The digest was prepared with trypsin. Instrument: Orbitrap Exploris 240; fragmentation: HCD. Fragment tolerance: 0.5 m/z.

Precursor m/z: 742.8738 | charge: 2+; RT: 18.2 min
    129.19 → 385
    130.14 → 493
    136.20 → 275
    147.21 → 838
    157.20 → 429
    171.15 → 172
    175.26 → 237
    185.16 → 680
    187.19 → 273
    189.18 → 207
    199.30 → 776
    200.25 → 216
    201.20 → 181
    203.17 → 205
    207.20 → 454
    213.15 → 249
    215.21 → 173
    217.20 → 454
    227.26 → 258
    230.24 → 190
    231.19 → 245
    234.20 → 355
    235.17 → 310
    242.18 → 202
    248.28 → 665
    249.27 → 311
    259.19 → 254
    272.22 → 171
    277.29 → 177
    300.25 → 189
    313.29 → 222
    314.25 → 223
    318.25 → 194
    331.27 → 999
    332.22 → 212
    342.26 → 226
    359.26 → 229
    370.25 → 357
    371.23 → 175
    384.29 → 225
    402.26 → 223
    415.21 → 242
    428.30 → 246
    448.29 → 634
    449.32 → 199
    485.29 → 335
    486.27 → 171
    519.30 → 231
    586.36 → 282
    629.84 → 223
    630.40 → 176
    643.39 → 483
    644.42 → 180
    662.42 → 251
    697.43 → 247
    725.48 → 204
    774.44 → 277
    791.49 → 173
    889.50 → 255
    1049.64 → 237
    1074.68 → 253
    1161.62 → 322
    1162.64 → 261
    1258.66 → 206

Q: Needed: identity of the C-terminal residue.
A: K, that is, lysine.

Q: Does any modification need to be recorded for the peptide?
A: The answer is no.

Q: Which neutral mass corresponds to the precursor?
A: 1483.733 Da, where the mass equals 2 times (m/z − 1.00728).

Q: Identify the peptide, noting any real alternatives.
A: LLPSGQDMGPSAPSK
Match probability: 0.99

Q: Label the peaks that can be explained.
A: 331.27 y3; 147.21 y1; 199.30 a2; 130.14 y1-NH3; 643.39 y7; 217.20 y2-NH3; 129.19 y1-H2O; 234.20 y2; 1161.62 y12; 586.36 y6; 774.44 y8; 1162.64 y12+i; 227.26 b2; 889.50 y9; 1074.68 y11; 384.29 y4-H2O; 314.25 y3-NH3; 402.26 y4; 629.84 y13^2; 313.29 y3-H2O or y7-H2O^2; 1258.66 y13; 644.42 y7+i

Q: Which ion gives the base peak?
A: Peak m/z 331.27 -> y3: the last 3 residues (PSK), charge 1+.

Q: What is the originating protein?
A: ATP-citrate synthase (550686, A0A7M7GSA8), residues 438 to 452.